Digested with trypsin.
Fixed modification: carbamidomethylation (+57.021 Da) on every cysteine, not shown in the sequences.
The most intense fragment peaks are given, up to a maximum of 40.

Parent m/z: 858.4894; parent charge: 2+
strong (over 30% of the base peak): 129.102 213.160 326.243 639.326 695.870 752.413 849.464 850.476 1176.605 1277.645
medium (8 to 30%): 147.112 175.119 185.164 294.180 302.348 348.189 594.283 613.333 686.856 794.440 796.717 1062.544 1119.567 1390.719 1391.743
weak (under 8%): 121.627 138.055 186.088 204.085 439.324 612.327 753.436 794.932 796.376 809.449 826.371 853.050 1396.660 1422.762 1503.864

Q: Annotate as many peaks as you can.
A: 147.11: y1 | 294.18: y2 | 594.28: y5 | 850.48: y7 | 1062.54: y9 | 1119.57: y10 | 1176.61: y11 | 1277.65: y12 | 639.33: y12 2+ | 1390.72: y13 | 695.87: y13 2+ | 752.41: y14 2+ | 213.16: b2 | 326.24: b3 | 439.32: b4 | 129.10: y1-H2O | 686.86: y13-H2O 2+ | 185.16: a2

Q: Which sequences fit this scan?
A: VLILTGGPDKKGNEFK
Match probability: 99%

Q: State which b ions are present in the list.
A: b2, b3 and b4.

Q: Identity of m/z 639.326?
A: That peak, m/z 639.326, is y12 2+: the last 12 residues (TGGPDKKGNEFK), charge 2+.

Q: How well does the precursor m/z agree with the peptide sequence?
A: The theoretical m/z is 858.4882, which gives an error of +1.4 ppm.

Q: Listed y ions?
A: y1, y2, y5, y7, y9, y10, y11, y12, y13 and y14.